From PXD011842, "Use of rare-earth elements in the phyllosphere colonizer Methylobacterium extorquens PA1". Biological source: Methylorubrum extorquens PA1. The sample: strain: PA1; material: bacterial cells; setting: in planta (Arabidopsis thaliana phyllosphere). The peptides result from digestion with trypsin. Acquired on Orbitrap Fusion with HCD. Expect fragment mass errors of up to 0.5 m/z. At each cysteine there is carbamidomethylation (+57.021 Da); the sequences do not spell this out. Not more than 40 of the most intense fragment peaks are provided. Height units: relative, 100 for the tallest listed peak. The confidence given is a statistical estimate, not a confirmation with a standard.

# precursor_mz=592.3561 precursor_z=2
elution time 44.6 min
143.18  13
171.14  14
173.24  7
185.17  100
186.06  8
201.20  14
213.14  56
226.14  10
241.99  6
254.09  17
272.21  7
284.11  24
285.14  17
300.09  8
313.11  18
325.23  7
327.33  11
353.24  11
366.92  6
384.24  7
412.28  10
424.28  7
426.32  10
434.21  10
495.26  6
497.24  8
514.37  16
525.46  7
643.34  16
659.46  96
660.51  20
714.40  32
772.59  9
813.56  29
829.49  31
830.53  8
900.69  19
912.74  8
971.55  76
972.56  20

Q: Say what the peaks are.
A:
185.17,a2
659.46,y6
971.55,y10
213.14,b2
829.49,y8
284.11,b3
660.51,y6+i
972.56,y10+i
900.69,y9
327.33,a4
434.21,y4
412.28,b5
772.59,y7
830.53,y8+i
525.46,b6
384.24,a5

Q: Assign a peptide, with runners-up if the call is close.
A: LVAAGIPQSSIK
Posterior probability: 0.99

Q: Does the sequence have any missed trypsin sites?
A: Zero missed sites.

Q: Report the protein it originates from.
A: YsnF/AvaK domain-containing protein (KEC54_21560, A0AAX3WEJ3), residues 22 to 33 (other genes whose proteins hold it: 2).

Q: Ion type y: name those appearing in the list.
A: y4, y6, y7, y8, y9 and y10.

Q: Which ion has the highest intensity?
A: The peak at m/z 185.17 belongs to a2, i.e. the first 2 residues (LV), charge 1+, minus CO.